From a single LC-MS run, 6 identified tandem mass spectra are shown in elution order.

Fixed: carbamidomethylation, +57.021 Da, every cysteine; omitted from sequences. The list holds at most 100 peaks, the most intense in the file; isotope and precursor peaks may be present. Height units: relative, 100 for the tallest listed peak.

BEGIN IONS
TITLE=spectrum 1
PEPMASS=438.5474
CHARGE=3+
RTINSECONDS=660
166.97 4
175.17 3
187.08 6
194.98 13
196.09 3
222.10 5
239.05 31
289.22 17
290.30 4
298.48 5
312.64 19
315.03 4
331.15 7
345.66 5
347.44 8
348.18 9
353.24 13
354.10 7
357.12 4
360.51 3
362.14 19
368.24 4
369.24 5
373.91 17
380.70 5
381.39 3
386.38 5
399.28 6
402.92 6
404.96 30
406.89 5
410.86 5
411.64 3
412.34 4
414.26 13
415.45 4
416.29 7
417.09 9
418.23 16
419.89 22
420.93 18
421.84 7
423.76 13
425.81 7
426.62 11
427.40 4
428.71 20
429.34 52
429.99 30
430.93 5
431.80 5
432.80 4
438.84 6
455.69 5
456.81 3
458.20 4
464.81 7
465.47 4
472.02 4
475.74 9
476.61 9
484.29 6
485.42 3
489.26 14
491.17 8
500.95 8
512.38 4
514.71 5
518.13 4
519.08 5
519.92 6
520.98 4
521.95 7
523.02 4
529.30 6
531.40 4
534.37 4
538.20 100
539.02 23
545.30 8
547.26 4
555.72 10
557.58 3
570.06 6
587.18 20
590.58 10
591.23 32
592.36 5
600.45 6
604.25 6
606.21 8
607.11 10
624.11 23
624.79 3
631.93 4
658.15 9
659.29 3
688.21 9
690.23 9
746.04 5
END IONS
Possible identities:
1. THFTHVDEATR: 99%
Protein's organism: Trichococcus patagoniensis
Order taken from the database: F3-T4, E8-R11
Interpreted peaks: 591.23 = y5, 690.23 = y6, 414.26 = y7 2+, 538.20 = y9 2+, 607.11 = y10 2+, 239.05 = b2, 624.11 = b5, 312.64 = b5 2+, 362.14 = b6 2+, 419.89 = b7 2+, 353.24 = b6-H2O 2+ or y9-H2O 3+, 592.36 = y5 isotope

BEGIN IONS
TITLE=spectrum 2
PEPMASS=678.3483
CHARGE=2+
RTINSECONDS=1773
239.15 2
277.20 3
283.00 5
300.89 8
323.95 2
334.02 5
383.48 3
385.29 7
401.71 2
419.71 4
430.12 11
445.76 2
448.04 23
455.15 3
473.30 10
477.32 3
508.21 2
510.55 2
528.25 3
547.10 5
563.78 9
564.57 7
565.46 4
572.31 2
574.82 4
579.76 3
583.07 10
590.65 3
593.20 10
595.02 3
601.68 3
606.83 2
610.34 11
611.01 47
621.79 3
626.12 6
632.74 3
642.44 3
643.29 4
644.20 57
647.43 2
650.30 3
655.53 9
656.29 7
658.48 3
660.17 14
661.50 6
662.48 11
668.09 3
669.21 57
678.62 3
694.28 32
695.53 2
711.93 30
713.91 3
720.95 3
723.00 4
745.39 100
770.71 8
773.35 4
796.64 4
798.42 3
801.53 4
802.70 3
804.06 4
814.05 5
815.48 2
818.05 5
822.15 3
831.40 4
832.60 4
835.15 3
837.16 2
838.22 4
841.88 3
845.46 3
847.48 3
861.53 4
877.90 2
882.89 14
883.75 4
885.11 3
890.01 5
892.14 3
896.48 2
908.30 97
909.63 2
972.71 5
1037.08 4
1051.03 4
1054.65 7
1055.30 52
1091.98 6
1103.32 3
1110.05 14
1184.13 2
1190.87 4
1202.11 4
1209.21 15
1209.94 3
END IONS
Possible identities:
1. GGGEFYTPTSIVK: 99%
Protein's organism: Trichococcus patagoniensis
Order taken from the database: G1-E4, T9-I11
Interpreted peaks: 547.10 = y5, 644.20 = y6, 745.39 = y7, 908.30 = y8, 1055.30 = y9, 300.89 = b4, 448.04 = b5, 611.01 = b6, 711.93 = b7, 1110.05 = b11, 1209.21 = b12, 283.00 = b4-H2O, 430.12 = b5-H2O, 892.14 = b9-H2O, 583.07 = a6, 593.20 = b6-H2O or y10 2+, 669.21 = precursor-H2O 2+

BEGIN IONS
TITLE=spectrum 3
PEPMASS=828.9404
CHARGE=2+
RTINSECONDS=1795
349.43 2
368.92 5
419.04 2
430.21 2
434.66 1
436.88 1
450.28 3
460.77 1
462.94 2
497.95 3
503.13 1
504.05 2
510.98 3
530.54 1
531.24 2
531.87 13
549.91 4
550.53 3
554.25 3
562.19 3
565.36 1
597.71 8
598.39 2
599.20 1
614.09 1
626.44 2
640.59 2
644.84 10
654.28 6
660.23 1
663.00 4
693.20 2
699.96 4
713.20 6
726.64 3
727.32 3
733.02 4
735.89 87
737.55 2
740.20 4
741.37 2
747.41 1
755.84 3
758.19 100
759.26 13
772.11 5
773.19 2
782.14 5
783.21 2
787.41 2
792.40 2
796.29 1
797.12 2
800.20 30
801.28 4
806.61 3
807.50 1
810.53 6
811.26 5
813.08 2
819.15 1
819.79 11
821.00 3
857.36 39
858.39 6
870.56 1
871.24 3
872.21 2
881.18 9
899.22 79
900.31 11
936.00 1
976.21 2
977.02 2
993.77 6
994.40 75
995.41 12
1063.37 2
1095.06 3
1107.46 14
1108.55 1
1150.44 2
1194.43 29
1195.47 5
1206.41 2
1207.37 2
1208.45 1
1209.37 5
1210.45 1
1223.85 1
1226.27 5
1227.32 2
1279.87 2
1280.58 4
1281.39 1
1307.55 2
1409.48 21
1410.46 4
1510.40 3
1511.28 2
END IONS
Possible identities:
1. ADYISIHVPVNAETK: 99%
Protein's organism: Trichococcus patagoniensis
Order taken from the database: A1-D2, P9-V10, T14-K15
Interpreted peaks: 562.19 = y5, 758.19 = y7, 857.36 = y8, 994.40 = y9, 1107.46 = y10, 554.25 = y10 2+, 1194.43 = y11, 597.71 = y11 2+, 654.28 = y12 2+, 735.89 = y13 2+, 462.94 = b4, 800.20 = b7, 899.22 = b8, 1209.37 = b11, 1280.58 = b12, 1409.48 = b13, 740.20 = y7-H2O, 782.14 = b7-H2O, 881.18 = b8-H2O, 871.24 = a8, 819.79 = precursor-H2O 2+, 741.37 = y7-H2O isotope, 759.26 = y7 isotope, 783.21 = b7-H2O isotope, 801.28 = b7 isotope, 858.39 = y8 isotope, 900.31 = b8 isotope, 995.41 = y9 isotope, 1108.55 = y10 isotope, 1195.47 = y11 isotope, 1210.45 = b11 isotope, 1281.39 = b12 isotope, 1410.46 = b13 isotope

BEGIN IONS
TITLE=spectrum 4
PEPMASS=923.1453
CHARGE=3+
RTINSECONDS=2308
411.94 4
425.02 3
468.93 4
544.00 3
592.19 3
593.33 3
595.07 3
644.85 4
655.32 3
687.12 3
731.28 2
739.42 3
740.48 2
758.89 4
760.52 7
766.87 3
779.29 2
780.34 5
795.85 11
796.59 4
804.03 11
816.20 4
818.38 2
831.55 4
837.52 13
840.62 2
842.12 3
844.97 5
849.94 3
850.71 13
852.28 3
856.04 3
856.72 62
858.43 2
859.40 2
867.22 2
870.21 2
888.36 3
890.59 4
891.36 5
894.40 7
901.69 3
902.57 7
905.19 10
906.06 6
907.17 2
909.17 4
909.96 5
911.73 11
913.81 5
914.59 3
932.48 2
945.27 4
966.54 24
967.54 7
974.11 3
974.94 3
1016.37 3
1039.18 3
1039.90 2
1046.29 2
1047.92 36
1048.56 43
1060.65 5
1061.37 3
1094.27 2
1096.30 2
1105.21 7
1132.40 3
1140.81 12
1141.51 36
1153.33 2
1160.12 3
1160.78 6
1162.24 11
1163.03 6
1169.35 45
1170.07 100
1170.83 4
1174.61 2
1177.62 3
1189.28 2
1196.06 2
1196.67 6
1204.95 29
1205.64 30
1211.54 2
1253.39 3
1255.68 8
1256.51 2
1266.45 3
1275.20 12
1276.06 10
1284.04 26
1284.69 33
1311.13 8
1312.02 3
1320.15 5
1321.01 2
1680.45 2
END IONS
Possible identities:
1. SLGTAGWYNNIAFREAAEKEDLIAK: 99%
Protein's organism: Trichococcus patagoniensis
Order taken from the database: S1-L2, N9-I11, R14-A17, E18-E20, D21-A24
Interpreted peaks: 687.12 = y12 2+, 760.52 = y13 2+, 795.85 = y14 2+, 966.54 = y17 2+, 1047.92 = y18 2+, 1141.51 = y19 2+, 1170.07 = y20 2+, 1204.95 = y21 2+, 804.03 = y21 3+, 1255.68 = y22 2+, 837.52 = y22 3+, 1284.04 = y23 2+, 856.72 = y23 3+, 1177.62 = b11, 911.73 = b17 2+, 1105.21 = b20 2+, 1311.13 = b24 2+, 1275.20 = y23-H2O 2+, 655.32 = b7-H2O, 818.38 = b8-H2O, 932.48 = b9-H2O, 850.71 = y23-H2O 3+ or b23 3+

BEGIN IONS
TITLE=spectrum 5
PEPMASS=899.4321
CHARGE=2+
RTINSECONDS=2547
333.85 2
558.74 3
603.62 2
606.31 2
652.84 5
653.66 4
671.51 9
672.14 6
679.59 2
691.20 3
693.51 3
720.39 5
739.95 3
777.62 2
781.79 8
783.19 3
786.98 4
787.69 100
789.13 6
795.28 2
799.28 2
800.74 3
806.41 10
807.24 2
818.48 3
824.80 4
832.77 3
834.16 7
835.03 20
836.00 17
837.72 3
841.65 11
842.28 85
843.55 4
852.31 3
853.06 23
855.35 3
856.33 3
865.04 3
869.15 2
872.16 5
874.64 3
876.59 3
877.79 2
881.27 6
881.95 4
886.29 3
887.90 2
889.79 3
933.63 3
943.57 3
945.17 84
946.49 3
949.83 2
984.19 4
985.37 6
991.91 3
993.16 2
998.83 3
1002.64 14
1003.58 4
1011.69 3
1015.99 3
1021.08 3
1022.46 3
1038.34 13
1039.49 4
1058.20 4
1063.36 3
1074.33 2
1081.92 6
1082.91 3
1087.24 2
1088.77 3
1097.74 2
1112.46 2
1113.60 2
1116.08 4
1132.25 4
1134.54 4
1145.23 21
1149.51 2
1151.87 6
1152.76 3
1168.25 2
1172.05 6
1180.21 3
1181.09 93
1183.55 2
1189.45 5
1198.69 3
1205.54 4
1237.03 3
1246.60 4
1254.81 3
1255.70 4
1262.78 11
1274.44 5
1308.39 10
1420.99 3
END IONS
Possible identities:
1. VNYLYSIPMDYYEK: 85%
Protein's organism: Trichococcus patagoniensis
Order taken from the database: V1-L4, P8-K14
Interpreted peaks: 945.17 = y7, 1058.20 = y8, 1145.23 = y9, 1308.39 = y10, 853.06 = b7, 835.03 = b7-H2O, 1063.36 = b9-H2O

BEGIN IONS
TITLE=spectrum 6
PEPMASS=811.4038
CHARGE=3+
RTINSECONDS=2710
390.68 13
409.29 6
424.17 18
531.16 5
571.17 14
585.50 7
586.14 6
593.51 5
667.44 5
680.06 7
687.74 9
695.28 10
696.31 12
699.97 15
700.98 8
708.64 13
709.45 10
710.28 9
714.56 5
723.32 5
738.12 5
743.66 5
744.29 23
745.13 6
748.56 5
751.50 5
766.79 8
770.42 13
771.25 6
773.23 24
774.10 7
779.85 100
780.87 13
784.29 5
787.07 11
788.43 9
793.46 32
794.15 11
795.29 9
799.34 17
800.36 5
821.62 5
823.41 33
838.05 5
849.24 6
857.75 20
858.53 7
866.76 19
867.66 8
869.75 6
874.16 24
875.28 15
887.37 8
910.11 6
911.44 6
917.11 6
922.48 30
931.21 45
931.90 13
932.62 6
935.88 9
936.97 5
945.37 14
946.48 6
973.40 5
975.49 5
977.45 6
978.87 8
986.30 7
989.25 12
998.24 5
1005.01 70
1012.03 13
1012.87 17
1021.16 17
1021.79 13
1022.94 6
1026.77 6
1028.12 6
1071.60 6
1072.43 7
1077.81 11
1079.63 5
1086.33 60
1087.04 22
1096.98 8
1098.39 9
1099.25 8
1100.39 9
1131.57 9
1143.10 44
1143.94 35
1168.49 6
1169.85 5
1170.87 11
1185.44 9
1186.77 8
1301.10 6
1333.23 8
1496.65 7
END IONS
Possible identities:
1. AGYVPGKDVVLAMDAASSEFYNK: 99%
Protein's organism: Trichococcus patagoniensis
Order taken from the database: A1-V4, P5-D8, A12-A15
Interpreted peaks: 424.17 = y3, 571.17 = y4, 874.16 = y7, 945.37 = y8, 667.44 = y12 2+, 773.23 = y14 2+, 1021.79 = y19 2+, 788.43 = b8, 887.37 = b9, 986.30 = b10, 744.29 = b15 2+, 779.85 = b16 2+, 823.41 = b17 2+, 866.76 = b18 2+, 931.21 = b19 2+, 1005.01 = b20 2+, 1086.33 = b21 2+, 1143.10 = b22 2+, 699.97 = b14-H2O 2+, 922.48 = b19-H2O 2+, 875.28 = y7 isotope, 946.48 = y8 isotope

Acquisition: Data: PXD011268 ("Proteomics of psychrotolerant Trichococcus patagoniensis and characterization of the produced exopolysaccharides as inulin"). The sample under study is from Trichococcus patagoniensis. The study examines cold adaptation in the psychrotolerant bacterium Trichococcus patagoniensis, which grows best at 30 °C but can grow below 0 °C and produces exopolysaccharide in the cold. Proteomes of cells grown at 0 °C and 30 °C were compared in quadruplicate cultures. Each sample was split into 4 gel slices, and the exopolysaccharide was characterised. Recorded for this sample: strain: DSM 18806T; material: cells; treatment: growth at 0 °C; extract: French press lysate, in-gel tryptic digest; fraction: gel slice c. Proteins were digested with trypsin. Instrument: LTQ Orbitrap; fragmentation: CID. Fragment tolerance: 0.5 m/z.